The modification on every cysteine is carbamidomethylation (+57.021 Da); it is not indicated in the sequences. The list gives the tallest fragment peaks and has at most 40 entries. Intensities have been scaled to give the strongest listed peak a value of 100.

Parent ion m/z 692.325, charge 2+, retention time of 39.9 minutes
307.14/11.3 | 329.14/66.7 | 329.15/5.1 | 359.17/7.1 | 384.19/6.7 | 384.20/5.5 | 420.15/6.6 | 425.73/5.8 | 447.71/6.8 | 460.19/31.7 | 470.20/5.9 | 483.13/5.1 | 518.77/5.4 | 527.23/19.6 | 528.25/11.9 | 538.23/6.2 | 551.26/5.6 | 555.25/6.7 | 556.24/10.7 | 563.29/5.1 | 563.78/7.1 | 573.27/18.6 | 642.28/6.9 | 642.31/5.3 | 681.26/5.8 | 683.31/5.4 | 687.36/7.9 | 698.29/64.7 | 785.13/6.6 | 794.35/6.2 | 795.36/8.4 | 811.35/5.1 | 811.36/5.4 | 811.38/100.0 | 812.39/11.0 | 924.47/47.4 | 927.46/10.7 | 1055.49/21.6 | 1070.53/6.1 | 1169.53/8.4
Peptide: DVNMIIGNGYCK [99%]
Modifications: only the fixed ones
Calculated mass: 1382.6323 Da
Share of listed intensity explained: 75%
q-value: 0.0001
From protein: L-erythro-3,5-diaminohexanoate dehydrogenase N-terminal domain-containing protein (NEF87_002591, A0ABY6HUP6)
Observed mass: 1382.635 Da
Residues whose order the peaks leave open: D1-V2, G7-N8, C11-K12
Fragment assignments: y2 307.14, y3 470.20, y4 527.23, y6 698.29, y7 811.38, y8 924.47, y9 1055.49, y9²⁺ 528.25, y10 1169.53, b3 329.14, b4 460.19, b5 573.27, y6-NH3 681.26, y7-NH3 794.35, b5-H2O 555.25, b5-NH3 556.24, precursor-H2O²⁺ 683.31

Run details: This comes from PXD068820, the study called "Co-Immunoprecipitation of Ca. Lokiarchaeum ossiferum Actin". The sample is from Candidatus Lokiarchaeum ossiferum. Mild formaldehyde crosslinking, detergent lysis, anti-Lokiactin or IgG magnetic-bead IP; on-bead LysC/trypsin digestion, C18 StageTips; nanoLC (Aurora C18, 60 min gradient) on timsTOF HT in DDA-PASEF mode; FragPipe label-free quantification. Enzyme: trypsin. The spectra were recorded on timsTOF HT.